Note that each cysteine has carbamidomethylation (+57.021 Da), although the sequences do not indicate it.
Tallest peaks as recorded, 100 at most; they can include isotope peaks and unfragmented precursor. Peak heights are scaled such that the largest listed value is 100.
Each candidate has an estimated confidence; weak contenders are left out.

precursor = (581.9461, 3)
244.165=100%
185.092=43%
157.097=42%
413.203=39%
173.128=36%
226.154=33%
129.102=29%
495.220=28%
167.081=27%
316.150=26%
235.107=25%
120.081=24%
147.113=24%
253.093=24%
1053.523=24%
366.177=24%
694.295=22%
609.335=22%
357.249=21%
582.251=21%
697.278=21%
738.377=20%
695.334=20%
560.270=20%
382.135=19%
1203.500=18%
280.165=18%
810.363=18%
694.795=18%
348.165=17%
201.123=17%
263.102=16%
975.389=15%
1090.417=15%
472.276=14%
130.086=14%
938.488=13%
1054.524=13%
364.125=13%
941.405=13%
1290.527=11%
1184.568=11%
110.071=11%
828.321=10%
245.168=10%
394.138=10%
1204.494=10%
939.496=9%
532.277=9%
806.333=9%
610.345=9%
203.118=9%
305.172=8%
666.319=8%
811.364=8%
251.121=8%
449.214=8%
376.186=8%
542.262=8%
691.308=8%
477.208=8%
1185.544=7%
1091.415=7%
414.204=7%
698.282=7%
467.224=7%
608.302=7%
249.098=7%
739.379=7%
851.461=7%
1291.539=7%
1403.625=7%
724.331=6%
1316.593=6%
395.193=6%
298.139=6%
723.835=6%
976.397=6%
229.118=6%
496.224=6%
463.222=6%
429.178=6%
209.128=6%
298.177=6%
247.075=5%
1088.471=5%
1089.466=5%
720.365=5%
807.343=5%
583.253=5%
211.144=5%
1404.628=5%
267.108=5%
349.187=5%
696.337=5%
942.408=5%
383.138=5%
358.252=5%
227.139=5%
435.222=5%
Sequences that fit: {"PSLDFMDSLEHDIPK": 0.99}
Mods: none
Elemental formula: C77H118N18O26S
Mass error: -1.2 ppm
Explained intensity: 74%
Cleavages seen: 13 of 14
Taxon: Homo sapiens
Precursor neutral mass: 1742.816 Da
Residues whose order the peaks leave open: P1-S2
Peak labels: immonium H at 110.071; immonium F at 120.081; y1-H2O at 129.102; y1-NH3 at 130.086; y1 at 147.113; a2 at 157.097; b2-H2O at 167.081; int(SL-CO) at 173.128; b2 at 185.092; int(SL) at 201.123; int(IP) at 211.144; y2-H2O at 226.154; y2-NH3 at 227.139; int(LD) at 229.118; int(DF-CO) at 235.107; y2 at 244.165; y2 M+1 at 245.168; int(MD) at 247.075; int(EH-H2O) at 249.098; int(HD) at 253.093; int(DF) at 263.102; int(EH) at 267.108; b3-H2O at 280.165; int(SLD-H2O) at 298.139; b3 at 298.177; y5++ at 305.172; int(SLD) at 316.150; y3 at 357.249; y3 M+1 at 358.252; int(EHD-H2O) at 364.125; int(HDI) at 366.177; int(LDF) at 376.186; int(EHD) at 382.135; int(EHD) M+1 at 383.138; b4-H2O at 395.193; b4 at 413.203; b4 M+1 at 414.204; int(SLEH) at 467.224; y4 at 472.276; int(LEHD) at 495.220; int(LEHD) M+1 at 496.224; a5 at 532.277; b5-H2O at 542.262; b5 at 560.270; y5 at 609.335; y11++ at 666.319; b6 at 691.308; b12++ at 694.295; b12++ M+1 at 694.795; y6-H2O at 720.365; y12++ at 723.835; y12++ M+1 at 724.331; y6 at 738.377; y6 M+1 at 739.379; b7 at 806.333; b7 M+1 at 807.343; y7 at 851.461; y8 at 938.488; y8 M+1 at 939.496; y9 at 1053.523; y9 M+1 at 1054.524; y10 at 1184.568

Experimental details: Source species: Homo sapiens. Fragmentation was carried out by HCD.